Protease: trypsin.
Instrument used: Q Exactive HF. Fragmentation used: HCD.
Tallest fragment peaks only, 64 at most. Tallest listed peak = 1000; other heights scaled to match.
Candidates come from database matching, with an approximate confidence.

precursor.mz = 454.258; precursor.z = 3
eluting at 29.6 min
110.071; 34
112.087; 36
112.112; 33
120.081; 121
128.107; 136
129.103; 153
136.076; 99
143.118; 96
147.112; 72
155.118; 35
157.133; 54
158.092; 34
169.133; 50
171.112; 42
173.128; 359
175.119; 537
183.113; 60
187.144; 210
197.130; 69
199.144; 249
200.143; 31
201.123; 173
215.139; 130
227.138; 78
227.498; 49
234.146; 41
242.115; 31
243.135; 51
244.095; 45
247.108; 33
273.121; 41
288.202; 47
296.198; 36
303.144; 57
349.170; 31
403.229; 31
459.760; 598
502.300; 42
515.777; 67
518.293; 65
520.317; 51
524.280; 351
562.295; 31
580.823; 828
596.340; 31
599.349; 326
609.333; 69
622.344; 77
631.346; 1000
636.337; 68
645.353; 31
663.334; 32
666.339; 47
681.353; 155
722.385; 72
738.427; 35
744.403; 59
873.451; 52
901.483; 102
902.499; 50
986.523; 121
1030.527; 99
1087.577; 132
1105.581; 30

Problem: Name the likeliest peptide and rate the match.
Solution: VTLEYRPVIDR, 99%

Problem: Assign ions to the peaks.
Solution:
ion	m/z
R-NH3 immonium	112.09
Y immonium	136.08
y1-NH3+	158.09
PV-CO internal	169.13
a2+	173.13
y1+	175.12
b2-H2O+	183.11
TL-CO internal	187.14
PV internal	197.13
b2+	201.12
TL internal	215.14
LE internal	243.14
y2-NH3+	273.12
b3-H2O+	296.20
y3+	403.23
y7++	459.76
y4+	502.30
y8++	524.28
LEYR internal	562.30
y9++	580.82
y5+	599.35
y10-H2O++	622.34
y10++	631.35
y6-NH3+	738.43
b6-H2O+	744.40
y7-NH3+	901.48
y8-NH3+	1030.53

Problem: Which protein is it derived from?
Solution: Succinate dehydrogenase [ubiquinone] flavoprotein subunit, mitochondrial (SDHA, P31039), residues 638 to 648.

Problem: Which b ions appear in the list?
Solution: b2.

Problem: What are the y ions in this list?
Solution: y1, y3, y4, y5, y7, y8, y9 and y10.